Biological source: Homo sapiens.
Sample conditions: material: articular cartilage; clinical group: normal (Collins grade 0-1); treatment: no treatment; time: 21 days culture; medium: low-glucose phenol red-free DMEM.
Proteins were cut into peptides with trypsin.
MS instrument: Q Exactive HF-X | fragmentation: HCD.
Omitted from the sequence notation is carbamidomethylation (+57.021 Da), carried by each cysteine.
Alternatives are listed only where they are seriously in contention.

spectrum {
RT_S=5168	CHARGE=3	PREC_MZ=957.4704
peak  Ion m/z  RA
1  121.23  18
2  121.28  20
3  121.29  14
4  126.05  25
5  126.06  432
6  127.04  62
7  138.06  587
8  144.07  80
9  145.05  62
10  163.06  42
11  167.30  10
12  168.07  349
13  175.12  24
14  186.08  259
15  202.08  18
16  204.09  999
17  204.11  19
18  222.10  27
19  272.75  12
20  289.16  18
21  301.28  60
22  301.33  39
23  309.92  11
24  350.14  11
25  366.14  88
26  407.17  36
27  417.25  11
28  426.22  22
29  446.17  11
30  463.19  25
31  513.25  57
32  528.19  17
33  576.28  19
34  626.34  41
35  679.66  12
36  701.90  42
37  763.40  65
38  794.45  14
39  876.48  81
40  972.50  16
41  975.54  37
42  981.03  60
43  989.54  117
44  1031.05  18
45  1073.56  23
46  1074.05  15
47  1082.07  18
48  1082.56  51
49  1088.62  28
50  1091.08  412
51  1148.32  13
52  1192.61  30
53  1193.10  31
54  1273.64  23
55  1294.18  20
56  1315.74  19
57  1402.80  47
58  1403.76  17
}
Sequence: NSFN[Glycan:HexNAc2Hex3]ISNLLVLHLSHNR
Est. probability: 0.90
Next best: none in contention
Modified residues: an N-glycan of composition HexNAc2Hex3 on N4
Chemical formula: C121H196N30O50
Theoretical neutral mass: 2869.3717 Da
Precursor error: +6.2 ppm
Species: Homo sapiens
Precursor neutral mass: 2869.389 Da
Fragment matches:
HexNAc	204.09
HexNAc fragment	138.06
Y1^2	1091.08
HexNAc-2H2O	168.07
HexNAc-H2O	186.08
Y0^2	989.54
HexHexNAc	366.14
y7	876.48
HexNAc fragment	144.07
y6	763.40
y4	513.25
y12	1402.80
y12^2	701.90
y5	626.34
y8	975.54
Y2^2	1192.61
y9	1088.62
b4	463.19
y1	175.12
Y3^2	1273.64
y3	426.22
y11	1315.74
b5	576.28
y2	289.16
b2	202.08
Hex2HexNAc	528.19
b4-NH3	446.17